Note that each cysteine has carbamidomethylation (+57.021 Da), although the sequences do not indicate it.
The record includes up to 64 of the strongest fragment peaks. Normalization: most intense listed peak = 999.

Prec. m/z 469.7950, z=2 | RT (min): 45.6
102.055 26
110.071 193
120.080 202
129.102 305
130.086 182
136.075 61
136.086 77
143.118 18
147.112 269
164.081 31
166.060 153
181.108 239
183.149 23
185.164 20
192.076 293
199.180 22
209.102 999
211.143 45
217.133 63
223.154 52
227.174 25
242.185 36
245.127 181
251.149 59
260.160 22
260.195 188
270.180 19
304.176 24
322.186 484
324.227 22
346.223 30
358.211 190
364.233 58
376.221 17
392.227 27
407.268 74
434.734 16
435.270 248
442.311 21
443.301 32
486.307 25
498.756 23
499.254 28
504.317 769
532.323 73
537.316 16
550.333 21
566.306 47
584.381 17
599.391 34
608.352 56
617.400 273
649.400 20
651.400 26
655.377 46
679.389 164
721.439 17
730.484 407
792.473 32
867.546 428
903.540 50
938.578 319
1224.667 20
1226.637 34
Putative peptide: AHIIPFLK (0.99)
Modifications: none
Formula: C47H75N11O9
Theoretical neutral mass: 937.5749 Da
Precursor mass error: +0.6 ppm
Backbone bonds with an ion: 7 of 7
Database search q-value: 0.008
Stretches of unproven order: none
Labelled peaks: 209.102 (b2), 504.317 (y4), 322.186 (b3), 867.546 (y7), 730.484 (y6), 938.578 (p), 129.102 (y1-H2O), 617.400 (y5), 147.112 (y1), 435.270 (b4), 181.108 (a2), 120.080 (F immonium), 110.071 (H immonium), 358.211 (internal IPF), 260.195 (y2), 130.086 (y1-NH3), 245.127 (internal PF), 679.389 (b6), 407.268 (y3), 532.323 (b5), 217.133 (internal PF-CO), 251.149 (internal HI), 364.233 (internal HII), 223.154 (internal HI-CO), 211.143 (internal IP), 242.185 (y2-H2O), 792.473 (b7), 651.400 (a6), 227.174 (internal II), 486.307 (y4-H2O), 304.176 (b3-H2O), 183.149 (internal IP-CO), 199.180 (internal II-CO), 324.227 (internal IIP)

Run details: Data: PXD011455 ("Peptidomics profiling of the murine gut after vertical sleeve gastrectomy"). Origin (species): Mus musculus. Sample details: extract: 80% acetonitrile supernatant, HLB solid phase extraction, reduced and alkylated peptides. Digestion: none; peptides measured without protease treatment. The peptides were measured on Q Exactive.